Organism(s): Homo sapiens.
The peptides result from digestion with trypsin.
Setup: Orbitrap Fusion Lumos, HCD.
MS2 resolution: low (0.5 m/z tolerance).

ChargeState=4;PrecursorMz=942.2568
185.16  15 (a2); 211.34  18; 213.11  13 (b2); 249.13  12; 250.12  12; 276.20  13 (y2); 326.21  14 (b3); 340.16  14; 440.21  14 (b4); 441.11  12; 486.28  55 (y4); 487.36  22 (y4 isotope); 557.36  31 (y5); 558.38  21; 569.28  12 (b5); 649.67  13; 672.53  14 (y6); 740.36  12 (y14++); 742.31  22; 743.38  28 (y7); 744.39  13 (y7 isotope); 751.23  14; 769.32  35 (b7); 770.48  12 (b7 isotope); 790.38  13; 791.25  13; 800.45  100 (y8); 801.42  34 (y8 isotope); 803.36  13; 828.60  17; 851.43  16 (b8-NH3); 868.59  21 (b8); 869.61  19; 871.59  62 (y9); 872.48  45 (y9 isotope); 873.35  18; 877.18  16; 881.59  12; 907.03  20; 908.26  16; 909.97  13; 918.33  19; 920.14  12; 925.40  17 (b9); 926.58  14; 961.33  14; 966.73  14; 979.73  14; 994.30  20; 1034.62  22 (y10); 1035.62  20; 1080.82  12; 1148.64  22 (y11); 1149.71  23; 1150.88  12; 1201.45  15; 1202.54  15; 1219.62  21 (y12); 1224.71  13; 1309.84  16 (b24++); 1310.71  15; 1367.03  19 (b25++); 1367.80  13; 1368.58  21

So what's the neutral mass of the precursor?
3764.998 Da; that is (m/z − 1.00728) times 4.

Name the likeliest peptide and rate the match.
DPLNETVVGLYQKSSLKLLSTLFANYAGADAPIEK
Match probability: 0.99

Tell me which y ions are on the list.
y2, y4, y5, y6, y7, y8, y9, y10, y11, y12 and y14.